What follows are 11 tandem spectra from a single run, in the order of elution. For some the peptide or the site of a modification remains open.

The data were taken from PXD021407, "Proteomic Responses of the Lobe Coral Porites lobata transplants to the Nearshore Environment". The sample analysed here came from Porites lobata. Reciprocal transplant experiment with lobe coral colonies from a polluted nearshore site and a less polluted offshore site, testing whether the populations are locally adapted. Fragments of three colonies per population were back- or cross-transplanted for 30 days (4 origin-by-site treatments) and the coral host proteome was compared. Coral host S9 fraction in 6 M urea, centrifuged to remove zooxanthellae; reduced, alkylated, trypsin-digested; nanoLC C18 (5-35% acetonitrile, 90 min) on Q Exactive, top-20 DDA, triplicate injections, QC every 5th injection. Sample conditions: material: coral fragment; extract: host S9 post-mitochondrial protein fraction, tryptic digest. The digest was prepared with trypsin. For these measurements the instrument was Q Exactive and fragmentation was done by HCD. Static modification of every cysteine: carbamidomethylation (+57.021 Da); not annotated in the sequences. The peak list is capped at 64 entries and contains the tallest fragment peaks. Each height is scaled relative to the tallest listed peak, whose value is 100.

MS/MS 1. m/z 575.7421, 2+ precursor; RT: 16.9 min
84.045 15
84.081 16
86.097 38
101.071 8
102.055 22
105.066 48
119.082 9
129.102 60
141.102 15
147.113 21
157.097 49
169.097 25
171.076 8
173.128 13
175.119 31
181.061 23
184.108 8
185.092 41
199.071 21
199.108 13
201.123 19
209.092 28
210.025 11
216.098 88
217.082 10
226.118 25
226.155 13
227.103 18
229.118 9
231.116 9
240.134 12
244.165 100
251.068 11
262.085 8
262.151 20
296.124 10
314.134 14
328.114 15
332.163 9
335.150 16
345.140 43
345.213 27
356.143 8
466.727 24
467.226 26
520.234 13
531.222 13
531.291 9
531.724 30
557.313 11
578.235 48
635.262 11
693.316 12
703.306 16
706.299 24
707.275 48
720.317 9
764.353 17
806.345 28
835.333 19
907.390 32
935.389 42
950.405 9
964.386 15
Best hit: SQEVEGGECR, 0.90
Precursor neutral mass: 1149.470 Da
Fragment ions: {"y(1)": 175.119, "y(2)": 335.150, "y(5)": 578.235, "y(6)": 707.275, "y(7)": 806.345, "y(8)": 935.389, "b(2)": 216.098, "b(3)": 345.140, "b(2)-NH3": 199.071, "b(3)-NH3": 328.114, "imm. E-H2O": 84.045, "imm. Q": 101.071, "imm. E": 102.055}

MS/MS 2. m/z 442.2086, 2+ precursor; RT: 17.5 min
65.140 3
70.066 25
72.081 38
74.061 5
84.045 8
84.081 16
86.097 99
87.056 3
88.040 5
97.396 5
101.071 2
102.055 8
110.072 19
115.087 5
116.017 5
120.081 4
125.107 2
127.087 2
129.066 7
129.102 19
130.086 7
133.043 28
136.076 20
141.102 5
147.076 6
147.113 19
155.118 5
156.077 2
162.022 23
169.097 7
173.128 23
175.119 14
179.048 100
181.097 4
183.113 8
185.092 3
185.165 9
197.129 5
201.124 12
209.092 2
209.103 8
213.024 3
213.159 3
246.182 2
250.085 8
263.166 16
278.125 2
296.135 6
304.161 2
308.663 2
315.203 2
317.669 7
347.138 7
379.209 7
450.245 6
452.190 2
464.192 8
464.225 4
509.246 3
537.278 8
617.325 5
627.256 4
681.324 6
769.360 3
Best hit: none found
Precursor neutral mass: 882.403 Da

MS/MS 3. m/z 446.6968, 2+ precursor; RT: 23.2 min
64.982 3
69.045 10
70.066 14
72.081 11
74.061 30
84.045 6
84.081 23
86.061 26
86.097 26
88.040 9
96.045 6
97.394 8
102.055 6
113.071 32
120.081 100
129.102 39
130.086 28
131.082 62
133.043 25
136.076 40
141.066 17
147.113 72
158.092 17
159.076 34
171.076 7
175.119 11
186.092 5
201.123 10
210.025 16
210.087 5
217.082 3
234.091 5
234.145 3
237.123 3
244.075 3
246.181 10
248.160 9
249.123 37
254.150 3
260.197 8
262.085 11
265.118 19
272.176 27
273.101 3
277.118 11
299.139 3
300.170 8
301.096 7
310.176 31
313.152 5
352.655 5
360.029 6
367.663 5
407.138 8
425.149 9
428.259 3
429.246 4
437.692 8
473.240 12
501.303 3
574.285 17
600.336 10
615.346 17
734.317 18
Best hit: GTCTYYK, 0.90
Precursor neutral mass: 891.379 Da
Fragment ions: {"y(1)": 147.113, "y(2)": 310.176, "y(3)": 473.240, "y(4)": 574.285, "y(5)": 734.317, "y(5)++": 367.663, "b(2)": 159.076, "y(1)-H2O": 129.102, "y(1)-NH3": 130.086, "b(2)-H2O": 141.066, "b(3)-H2O": 301.096, "a(2)": 131.082, "precursor-H2O++": 437.692, "int(CTY-H2O)": 407.138, "int(CTY)": 425.149, "imm. T": 74.061, "imm. K-NH3": 84.081, "imm. C(cam)": 133.043, "imm. Y": 136.076}

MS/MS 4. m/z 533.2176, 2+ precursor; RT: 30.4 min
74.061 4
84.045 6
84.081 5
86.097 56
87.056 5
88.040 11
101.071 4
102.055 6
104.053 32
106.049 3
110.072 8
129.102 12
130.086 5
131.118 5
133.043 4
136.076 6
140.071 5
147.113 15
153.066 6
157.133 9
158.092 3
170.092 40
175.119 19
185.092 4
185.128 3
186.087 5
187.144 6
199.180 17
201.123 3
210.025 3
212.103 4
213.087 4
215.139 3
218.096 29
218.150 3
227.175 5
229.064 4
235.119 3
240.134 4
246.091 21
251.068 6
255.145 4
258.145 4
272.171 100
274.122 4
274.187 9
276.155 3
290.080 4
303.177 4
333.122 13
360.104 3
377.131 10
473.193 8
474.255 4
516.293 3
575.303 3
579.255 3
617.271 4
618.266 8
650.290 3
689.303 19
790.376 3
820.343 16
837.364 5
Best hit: NMMAACDPR, 0.90
Precursor neutral mass: 1064.421 Da
Fragment ions: {"y(1)": 175.119, "y(2)": 272.171, "y(4)++": 274.122, "y(5)": 618.266, "y(6)": 689.303, "y(7)": 820.343, "b(2)": 246.091, "b(3)": 377.131, "y(1)-NH3": 158.092, "y(2)-NH3": 255.145, "b(2)-NH3": 229.064, "b(3)-NH3": 360.104, "a(1)": 87.056, "a(2)": 218.096, "int(DP-CO)": 185.092, "int(DP)": 213.087, "imm. D": 88.040, "imm. M": 104.053, "imm. C(cam)": 133.043}

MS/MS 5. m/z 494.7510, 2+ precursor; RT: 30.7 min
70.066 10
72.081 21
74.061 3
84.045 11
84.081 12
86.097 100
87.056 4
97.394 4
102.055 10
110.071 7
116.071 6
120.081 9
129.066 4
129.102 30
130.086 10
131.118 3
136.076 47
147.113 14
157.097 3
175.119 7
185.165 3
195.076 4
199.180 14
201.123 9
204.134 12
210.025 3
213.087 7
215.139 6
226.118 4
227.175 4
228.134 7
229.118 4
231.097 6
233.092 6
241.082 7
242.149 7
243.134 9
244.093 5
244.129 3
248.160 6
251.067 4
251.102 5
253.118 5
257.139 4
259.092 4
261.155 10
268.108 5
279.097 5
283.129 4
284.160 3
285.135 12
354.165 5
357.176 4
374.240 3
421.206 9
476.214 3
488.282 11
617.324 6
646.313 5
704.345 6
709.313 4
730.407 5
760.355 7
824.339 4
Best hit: EELENLNK, 0.95
Precursor neutral mass: 987.487 Da
Fragment ions: {"y(1)": 147.113, "y(2)": 261.155, "y(3)": 374.240, "y(4)": 488.282, "y(5)": 617.324, "y(6)": 730.407, "b(2)": 259.092, "y(1)-H2O": 129.102, "y(1)-NH3": 130.086, "y(2)-NH3": 244.129, "b(2)-H2O": 241.082, "b(3)-H2O": 354.165, "a(1)": 102.055, "a(2)": 231.097, "int(LEN)": 357.176, "imm. E-H2O": 84.045, "imm. K-NH3": 84.081, "imm. L/I": 86.097, "imm. N": 87.056}

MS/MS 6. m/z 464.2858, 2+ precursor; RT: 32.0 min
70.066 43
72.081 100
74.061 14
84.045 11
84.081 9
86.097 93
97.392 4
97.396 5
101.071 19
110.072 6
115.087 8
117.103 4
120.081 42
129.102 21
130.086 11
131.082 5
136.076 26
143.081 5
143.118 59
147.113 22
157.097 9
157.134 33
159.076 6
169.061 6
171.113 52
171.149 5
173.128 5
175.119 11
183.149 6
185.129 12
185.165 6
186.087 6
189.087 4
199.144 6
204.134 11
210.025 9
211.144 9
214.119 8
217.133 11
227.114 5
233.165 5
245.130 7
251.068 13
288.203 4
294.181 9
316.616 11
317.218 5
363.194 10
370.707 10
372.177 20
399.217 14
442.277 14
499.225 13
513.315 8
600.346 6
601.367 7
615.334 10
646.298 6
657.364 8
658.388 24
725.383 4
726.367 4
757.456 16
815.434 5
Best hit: AVVGGVQVAK, 0.85
Precursor neutral mass: 926.557 Da
Fragment ions: {"y(1)": 147.113, "y(3)": 317.218, "y(6)": 601.367, "y(7)": 658.388, "y(8)": 757.456, "b(2)": 171.113, "y(1)-H2O": 129.102, "y(1)-NH3": 130.086, "a(2)": 143.118, "int(VGG)": 214.119, "imm. V": 72.081, "imm. Q-NH3": 84.045, "imm. K-NH3": 84.081, "imm. Q": 101.071}

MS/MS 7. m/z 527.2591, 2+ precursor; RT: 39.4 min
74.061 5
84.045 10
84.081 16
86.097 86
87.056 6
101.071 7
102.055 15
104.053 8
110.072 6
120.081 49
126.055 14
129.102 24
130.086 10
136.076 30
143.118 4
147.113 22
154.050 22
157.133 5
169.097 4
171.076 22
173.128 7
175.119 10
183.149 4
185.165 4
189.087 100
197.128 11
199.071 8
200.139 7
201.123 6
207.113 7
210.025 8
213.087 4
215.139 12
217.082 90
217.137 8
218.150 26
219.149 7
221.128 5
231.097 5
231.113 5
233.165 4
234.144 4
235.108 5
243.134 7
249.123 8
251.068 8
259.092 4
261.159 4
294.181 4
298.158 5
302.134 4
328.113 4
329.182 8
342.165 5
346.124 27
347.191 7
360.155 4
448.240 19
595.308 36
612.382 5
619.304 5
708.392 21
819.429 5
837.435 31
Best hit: unidentified
Precursor neutral mass: 1052.504 Da

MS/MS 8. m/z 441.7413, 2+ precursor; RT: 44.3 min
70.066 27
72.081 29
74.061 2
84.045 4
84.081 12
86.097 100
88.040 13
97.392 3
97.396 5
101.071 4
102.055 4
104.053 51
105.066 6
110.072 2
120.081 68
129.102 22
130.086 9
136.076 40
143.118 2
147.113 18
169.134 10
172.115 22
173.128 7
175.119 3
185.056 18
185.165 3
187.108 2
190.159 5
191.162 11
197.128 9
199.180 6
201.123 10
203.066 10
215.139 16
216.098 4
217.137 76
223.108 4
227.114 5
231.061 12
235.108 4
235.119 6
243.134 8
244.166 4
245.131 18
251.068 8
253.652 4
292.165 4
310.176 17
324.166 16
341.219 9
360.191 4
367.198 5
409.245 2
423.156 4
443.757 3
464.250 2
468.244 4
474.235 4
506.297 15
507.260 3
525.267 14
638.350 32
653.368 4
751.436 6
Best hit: MLLGTGYK, 0.99
Precursor neutral mass: 881.468 Da
Fragment ions: {"y(1)": 147.113, "y(2)": 310.176, "y(3)": 367.198, "y(4)": 468.244, "y(5)": 525.267, "y(6)": 638.350, "y(7)": 751.436, "b(2)": 245.131, "y(1)-H2O": 129.102, "y(1)-NH3": 130.086, "y(2)-H2O": 292.165, "y(5)-H2O": 507.260, "a(2)": 217.137, "int(GTG)": 216.098, "imm. T": 74.061, "imm. K-NH3": 84.081, "imm. L/I": 86.097, "imm. M": 104.053, "imm. Y": 136.076}

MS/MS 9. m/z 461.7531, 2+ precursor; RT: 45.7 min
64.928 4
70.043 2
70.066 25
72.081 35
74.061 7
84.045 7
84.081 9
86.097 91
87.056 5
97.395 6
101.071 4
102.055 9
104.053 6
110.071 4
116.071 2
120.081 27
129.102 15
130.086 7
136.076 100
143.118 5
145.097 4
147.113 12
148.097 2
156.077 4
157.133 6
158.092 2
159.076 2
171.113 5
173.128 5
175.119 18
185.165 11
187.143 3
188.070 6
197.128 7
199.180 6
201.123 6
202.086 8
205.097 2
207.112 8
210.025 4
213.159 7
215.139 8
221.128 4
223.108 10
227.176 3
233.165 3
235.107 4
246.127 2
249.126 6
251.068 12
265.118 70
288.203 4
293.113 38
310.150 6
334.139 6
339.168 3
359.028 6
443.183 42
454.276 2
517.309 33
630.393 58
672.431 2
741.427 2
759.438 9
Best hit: YELGATLR, 0.80
Precursor neutral mass: 921.492 Da
Fragment ions: {"y(1)": 175.119, "y(2)": 288.203, "y(5)": 517.309, "y(6)": 630.393, "y(7)": 759.438, "b(2)": 293.113, "y(1)-NH3": 158.092, "y(7)-H2O": 741.427, "a(2)": 265.118, "int(LG-CO)": 143.118, "int(LG)": 171.113, "int(TL-CO)": 187.143, "int(TL-H2O)": 197.128, "int(TL)": 215.139, "imm. T": 74.061, "imm. E-H2O": 84.045, "imm. L/I": 86.097, "imm. E": 102.055, "imm. Y": 136.076}

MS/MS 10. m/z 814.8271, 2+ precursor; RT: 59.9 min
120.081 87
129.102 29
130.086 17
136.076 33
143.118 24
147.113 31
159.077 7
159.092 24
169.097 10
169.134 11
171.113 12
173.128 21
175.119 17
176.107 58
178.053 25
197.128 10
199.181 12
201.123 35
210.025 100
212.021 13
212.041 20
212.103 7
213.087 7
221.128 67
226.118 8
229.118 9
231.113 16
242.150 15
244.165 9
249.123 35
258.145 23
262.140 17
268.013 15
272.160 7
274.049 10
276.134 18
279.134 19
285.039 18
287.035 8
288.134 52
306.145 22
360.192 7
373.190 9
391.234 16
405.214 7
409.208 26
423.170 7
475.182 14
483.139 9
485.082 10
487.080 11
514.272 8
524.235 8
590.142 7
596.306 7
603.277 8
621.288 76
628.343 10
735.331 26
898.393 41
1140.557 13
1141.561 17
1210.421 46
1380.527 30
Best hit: no peptide assigned
Precursor neutral mass: 1627.640 Da

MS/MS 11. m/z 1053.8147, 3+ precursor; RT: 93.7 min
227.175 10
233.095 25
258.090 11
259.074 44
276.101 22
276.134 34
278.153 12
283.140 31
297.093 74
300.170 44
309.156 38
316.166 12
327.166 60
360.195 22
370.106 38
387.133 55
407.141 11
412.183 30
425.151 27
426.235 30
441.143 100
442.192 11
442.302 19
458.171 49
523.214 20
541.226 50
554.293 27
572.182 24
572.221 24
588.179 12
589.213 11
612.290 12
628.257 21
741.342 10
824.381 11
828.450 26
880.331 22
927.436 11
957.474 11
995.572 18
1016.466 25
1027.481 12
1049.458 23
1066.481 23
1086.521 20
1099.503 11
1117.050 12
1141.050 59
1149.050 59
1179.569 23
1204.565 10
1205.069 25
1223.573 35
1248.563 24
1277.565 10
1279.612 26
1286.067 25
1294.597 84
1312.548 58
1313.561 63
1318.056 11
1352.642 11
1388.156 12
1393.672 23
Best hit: ILGFDDYGNALDPTQVQPGQEESLFQM[+15.9949]M, 0.70; else ILGFDDYGNALDPTQVQPGQEESLFQMM[+15.9949], 0.15
Precursor neutral mass: 3158.422 Da
Fragment ions for the first candidate: {"y(2)": 297.093, "y(3)": 425.151, "y(4)": 572.221, "y(11)": 1312.548, "b(2)": 227.175, "b(7)": 824.381, "b(10)": 1066.481, "b(11)": 1179.569, "b(12)": 1294.597, "y(2)-CH4SO": 233.095, "y(3)-H2O": 407.141, "y(11)-CH4SO": 1248.563, "b(10)-NH3": 1049.458, "b(12)-NH3": 1277.565, "int(QPG)": 283.140, "int(PTQ-H2O)": 309.156, "int(PTQ)": 327.166, "int(PGQE)": 412.183, "int(PTQV)": 426.235, "int(DPTQ)": 442.192, "int(PGQEE)": 541.226, "int(PTQVQ)": 554.293, "int(PGQEES)": 628.257, "y(11) isotope": 1313.561}